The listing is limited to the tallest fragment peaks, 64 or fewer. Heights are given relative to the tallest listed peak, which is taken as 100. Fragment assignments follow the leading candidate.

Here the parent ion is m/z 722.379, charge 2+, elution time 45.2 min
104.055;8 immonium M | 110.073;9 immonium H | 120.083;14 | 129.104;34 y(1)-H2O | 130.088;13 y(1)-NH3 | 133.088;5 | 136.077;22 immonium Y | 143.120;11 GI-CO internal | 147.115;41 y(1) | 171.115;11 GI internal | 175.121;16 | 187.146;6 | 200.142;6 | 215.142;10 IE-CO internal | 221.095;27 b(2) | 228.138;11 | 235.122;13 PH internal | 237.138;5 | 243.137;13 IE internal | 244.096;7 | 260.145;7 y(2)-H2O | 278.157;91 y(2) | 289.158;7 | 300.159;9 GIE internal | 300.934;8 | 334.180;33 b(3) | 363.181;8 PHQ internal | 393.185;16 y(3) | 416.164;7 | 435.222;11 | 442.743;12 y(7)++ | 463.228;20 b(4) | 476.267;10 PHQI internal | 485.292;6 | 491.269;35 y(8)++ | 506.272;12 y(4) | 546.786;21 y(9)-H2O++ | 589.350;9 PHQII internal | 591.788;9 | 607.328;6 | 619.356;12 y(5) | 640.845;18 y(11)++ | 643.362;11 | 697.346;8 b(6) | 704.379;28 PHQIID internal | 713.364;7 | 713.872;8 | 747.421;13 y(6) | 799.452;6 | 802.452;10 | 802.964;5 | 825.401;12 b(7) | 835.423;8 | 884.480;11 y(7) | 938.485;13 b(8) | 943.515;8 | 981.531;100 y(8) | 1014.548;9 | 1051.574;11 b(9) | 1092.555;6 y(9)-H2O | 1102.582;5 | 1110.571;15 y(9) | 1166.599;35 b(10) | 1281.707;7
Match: YGIEPHQIIDMK [0.99]
Molecular formula: C65H102N16O19S | Monoisotopic mass: 1442.7228 Da | Matched intensity: 79% | Bonds covered: 11 of 11 | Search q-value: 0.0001 | From protein: DNA polymerase I (polA, A0AAW9K2K1) | Measured neutral mass: 1442.743 Da | Order not shown by the fragments: none

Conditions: Digestion protease: trypsin. Precursors were fragmented using HCD; instrument: Q Exactive HF-X.